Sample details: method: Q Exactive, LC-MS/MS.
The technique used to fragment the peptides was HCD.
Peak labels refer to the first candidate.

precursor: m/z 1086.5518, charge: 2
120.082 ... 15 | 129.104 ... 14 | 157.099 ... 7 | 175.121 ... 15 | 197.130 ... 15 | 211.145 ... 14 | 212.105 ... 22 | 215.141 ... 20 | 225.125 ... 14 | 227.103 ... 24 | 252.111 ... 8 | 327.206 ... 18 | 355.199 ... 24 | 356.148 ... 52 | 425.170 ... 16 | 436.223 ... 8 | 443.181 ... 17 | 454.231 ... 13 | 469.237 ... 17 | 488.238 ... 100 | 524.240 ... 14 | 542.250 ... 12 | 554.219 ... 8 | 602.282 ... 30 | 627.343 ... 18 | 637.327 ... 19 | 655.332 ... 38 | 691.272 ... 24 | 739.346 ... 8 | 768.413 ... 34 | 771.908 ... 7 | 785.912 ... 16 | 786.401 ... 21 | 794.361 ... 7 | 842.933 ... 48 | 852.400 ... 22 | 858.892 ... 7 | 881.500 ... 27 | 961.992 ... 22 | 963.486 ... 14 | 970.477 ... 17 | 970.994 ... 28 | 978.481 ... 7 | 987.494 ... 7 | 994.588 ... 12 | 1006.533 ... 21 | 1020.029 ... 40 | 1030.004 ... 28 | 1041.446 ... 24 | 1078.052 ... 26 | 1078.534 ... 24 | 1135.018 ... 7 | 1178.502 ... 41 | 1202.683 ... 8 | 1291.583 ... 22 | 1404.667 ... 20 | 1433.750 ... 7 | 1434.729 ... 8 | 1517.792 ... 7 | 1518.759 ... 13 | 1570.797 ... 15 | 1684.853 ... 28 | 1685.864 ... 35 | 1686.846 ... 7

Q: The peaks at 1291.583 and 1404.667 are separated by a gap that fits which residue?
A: The gap amounts to 113.084; the matching residue is leucine or isoleucine (L/I) at residue mass 113.084.

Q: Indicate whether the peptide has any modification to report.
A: Yes. Modification list: deamidation on Q4 and carbamidomethylation on C12.

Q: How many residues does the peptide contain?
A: Residues: 20.

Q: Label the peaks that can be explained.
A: 488.238 = y5; 602.282 = y6; 739.346 = y7; 1041.446 = y10; 1178.502 = y11; 1291.583 = y12; 1404.667 = y13; 1030.004 = y19++; 211.145 = b2; 469.237 = b4; 655.332 = b6; 768.413 = b7; 881.500 = b8; 994.588 = b9; 1202.683 = b11; 1433.750 = b13; 1570.797 = b14; 785.912 = b14++; 1684.853 = b15; 842.933 = b15++; 970.477 = b18++; 1020.029 = b19++; 1685.864 = y16-H2O; 1686.846 = y16-NH3; 637.327 = b6-H2O; 961.992 = b18-NH3++; 129.104 = int GV-CO; 157.099 = int GV; 212.105 = int NP; 227.103 = int PE; 252.111 = int HN; 355.199 = int PTGV; 356.148 = int PEQ(+0.98); 443.181 = int PEQ(+0.98)S; 542.250 = int PEQ(+0.98)SV

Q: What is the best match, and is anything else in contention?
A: IPEQ(+0.98)SVLLLHAC(+57.02)AHNPTGVD
Reliability: secure
Runners-up: none in contention

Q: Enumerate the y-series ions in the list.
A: y5, y6, y7, y10, y11, y12, y13 and y19.

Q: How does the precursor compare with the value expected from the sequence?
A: Theoretical m/z 1086.5413; mass error +9.6 ppm.

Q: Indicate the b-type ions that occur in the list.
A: b2, b4, b6, b7, b8, b9, b11, b13, b14, b15, b18 and b19.

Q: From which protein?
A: Aspartate aminotransferase, mitochondrial (GOT2, P00505), residues 201 to 220.